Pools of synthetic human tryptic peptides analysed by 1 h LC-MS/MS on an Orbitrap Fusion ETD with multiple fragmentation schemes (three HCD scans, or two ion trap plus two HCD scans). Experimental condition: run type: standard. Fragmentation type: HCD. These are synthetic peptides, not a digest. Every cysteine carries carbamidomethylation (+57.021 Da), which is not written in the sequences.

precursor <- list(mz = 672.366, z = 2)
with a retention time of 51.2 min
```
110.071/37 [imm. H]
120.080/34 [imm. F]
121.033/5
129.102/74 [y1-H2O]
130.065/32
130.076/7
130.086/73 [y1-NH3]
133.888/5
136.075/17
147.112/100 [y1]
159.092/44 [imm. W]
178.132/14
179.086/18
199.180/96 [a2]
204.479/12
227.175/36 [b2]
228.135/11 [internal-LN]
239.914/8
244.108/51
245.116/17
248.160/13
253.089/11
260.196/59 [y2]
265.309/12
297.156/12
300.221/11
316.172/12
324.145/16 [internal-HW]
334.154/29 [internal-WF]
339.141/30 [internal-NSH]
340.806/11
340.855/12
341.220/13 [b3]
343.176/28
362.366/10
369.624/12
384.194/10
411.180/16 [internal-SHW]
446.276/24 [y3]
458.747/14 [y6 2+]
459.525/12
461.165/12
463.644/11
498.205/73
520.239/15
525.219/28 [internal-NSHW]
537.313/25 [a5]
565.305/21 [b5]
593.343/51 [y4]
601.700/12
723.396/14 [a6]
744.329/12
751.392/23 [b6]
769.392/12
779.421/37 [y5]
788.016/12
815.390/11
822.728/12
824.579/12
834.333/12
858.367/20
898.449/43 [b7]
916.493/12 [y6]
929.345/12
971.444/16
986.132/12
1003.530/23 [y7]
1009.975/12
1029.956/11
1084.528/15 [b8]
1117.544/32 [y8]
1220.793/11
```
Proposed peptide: LLNSHWFWLK, high
Calculated mass: 1342.7186 Da; Intensity explained: 61%; Bond coverage: 8 of 9; Order taken from the database: none